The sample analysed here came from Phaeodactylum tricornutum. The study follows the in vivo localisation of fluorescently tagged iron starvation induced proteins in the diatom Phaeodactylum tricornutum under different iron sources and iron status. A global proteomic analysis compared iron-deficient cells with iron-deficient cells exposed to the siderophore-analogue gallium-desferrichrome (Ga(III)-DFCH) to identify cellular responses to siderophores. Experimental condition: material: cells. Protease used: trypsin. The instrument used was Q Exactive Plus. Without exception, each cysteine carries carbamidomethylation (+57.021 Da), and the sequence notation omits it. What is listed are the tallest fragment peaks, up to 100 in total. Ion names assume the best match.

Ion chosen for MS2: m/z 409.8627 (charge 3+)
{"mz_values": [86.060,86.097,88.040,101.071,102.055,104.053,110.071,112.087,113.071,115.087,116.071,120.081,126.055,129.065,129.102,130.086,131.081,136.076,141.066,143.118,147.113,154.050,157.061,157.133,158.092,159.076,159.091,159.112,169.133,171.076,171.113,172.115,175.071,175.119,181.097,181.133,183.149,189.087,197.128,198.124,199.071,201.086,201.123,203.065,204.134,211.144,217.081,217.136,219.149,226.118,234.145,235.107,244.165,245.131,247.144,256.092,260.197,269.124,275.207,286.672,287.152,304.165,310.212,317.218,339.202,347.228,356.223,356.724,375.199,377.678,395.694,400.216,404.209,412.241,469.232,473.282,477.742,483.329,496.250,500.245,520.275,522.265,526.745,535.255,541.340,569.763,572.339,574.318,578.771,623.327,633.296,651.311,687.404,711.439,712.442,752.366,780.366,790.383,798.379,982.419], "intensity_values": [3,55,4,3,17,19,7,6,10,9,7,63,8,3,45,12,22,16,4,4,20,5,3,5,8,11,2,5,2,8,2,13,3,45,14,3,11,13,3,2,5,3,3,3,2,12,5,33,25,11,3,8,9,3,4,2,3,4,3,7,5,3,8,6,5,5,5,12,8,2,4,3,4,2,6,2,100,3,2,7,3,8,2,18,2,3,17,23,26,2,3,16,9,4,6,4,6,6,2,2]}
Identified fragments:
y1 +R: 175.119
y2 +E: 304.165
y3 +A: 375.199
y4 +F: 522.265
y5 +E: 651.311
y6^2 +R: 404.209
y7^2 +F: 477.742
y8^2 +D: 535.255
y9^2 +S: 578.771
b2 +AS: 159.076
y1-NH3: 158.092
y5-H2O: 633.296
y6-NH3: 790.383
y6-NH3^2: 395.694
y7-NH3^2: 469.232
y8-NH3^2: 526.745
y9-H2O^2: 569.763
b2-H2O: 141.066
b3-H2O: 256.092
a2: 131.081
immonium D: 88.040
immonium E: 102.055
immonium R-NH3: 112.087
immonium F: 120.081
Match: ASDFREFAER (0.99)
Theoretical neutral mass: 1226.5680 Da
Precursor error: -1.4 ppm
Share of listed intensity explained: 39%
From protein: Peptidase M16C associated domain-containing protein (PHATRDRAFT_232, B7FSD7)
Taxon: Phaeodactylum tricornutum
Precursor neutral mass: 1226.566 Da
Order taken from the database: none